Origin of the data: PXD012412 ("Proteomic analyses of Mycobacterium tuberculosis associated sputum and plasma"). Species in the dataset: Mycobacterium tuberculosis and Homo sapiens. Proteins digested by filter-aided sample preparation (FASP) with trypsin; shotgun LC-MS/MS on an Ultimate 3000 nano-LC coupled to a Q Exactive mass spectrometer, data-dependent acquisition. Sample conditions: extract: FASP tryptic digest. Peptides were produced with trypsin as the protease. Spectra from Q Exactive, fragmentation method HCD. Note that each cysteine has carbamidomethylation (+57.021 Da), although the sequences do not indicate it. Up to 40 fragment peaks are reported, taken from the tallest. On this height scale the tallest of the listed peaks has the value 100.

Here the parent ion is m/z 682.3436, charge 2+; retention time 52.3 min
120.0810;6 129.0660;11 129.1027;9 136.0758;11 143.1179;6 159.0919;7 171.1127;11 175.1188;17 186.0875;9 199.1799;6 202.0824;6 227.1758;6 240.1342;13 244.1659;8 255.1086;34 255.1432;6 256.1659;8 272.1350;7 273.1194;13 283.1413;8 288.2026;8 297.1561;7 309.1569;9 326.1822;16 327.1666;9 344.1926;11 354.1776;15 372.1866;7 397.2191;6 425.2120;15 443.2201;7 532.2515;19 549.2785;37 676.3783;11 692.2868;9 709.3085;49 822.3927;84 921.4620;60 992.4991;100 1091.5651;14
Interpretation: AGGSVAVLCPYNR - high, 99%
Elemental formula: C58H94N18O18S
Monoisotopic mass: 1362.6714 Da
Error: +0.9 ppm
Share of listed intensity explained: 79%
Backbone bonds with an ion: 9 of 12
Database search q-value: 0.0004
Protein match: Polymeric immunoglobulin receptor (PIGR, P01833)
Residues: 363-375
Taxon: Homo sapiens
Matched peaks: 175.1188: y1+, 549.2785: y4+, 709.3085: y5+, 822.3927: y6+, 921.4620: y7+, 992.4991: y8+, 1091.5651: y9+, 129.0660: b2+, 186.0875: b3+, 273.1194: b4+, 372.1866: b5+, 443.2201: b6+, 272.1350: y2-NH3+, 532.2515: y4-NH3+, 692.2868: y5-NH3+, 255.1086: b4-H2O+, 354.1776: b5-H2O+, 425.2120: b6-H2O+, 344.1926: a5+, 143.1179: int. VA-CO, 171.1127: int. VA, 202.0824: int. GGS, 136.0758: Imm-Y